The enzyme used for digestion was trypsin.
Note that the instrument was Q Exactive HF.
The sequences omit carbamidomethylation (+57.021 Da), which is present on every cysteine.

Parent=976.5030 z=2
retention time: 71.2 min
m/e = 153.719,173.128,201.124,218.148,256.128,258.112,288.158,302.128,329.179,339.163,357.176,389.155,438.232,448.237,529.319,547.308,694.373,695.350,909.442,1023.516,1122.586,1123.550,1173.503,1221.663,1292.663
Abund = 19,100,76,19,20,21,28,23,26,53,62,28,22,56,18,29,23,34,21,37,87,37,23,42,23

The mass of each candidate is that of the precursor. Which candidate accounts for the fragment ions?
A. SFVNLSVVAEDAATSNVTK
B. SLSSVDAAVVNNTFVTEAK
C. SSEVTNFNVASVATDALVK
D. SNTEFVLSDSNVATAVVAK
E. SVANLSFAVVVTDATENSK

SLSSVDAAVVNNTFVTEAK, labeled B. Matched b and y ions by option: 0 for A, 10 for B, 0 for C, 1 for D and 0 for E.

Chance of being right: 99%
Fragment matches:
- a2, 173.128
- b2, 201.124
- y2, 218.148
- b3, 288.158
- y3-H2O, 329.179
- b4-H2O, 357.176
- y4, 448.237
- y5, 547.308
- y6, 694.373
- y9, 1023.516
- y10, 1122.586
- y11, 1221.663
- y12, 1292.663